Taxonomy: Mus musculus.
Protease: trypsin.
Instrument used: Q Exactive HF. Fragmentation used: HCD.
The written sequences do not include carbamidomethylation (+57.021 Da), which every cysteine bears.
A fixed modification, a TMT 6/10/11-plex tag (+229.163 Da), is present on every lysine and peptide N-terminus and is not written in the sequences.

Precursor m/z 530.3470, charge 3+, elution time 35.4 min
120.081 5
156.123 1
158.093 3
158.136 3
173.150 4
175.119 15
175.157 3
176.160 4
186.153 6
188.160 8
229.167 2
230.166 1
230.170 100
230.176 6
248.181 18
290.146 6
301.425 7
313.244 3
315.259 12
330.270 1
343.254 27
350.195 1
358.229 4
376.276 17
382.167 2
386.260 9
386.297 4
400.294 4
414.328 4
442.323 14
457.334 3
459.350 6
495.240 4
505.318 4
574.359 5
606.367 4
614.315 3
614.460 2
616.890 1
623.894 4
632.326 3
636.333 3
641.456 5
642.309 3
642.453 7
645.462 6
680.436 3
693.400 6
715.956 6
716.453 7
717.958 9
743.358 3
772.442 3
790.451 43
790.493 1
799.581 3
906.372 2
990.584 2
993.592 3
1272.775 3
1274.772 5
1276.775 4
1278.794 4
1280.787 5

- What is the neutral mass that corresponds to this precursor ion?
  Taking the proton mass 1.00728 off the m/z and then multiplying by 3 gives 1588.019 Da.

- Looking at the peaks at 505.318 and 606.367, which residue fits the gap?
  A residue mass of 101.048, that of threonine (T), matches the observed gap of 101.049.

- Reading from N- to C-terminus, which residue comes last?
  It is lysine (K).

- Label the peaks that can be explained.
  y1 376.276, y2 505.318, y3 606.367, y4 693.400, y5 790.451, y6++ 574.359, y7++ 623.894, b1 343.254, b2 442.323, b3 799.581, b3++ 400.294, y5-H2O 772.442, a1 315.259, a2 414.328, cleaved tag 230.170

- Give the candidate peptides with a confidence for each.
  LVKPSTEK (prob. 99%)

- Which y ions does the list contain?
  y1, y2, y3, y4, y5, y6 and y7.

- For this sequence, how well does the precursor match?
  The error is +1.5 ppm, given a calculated m/z of 530.3462.

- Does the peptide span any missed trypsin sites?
  None were missed.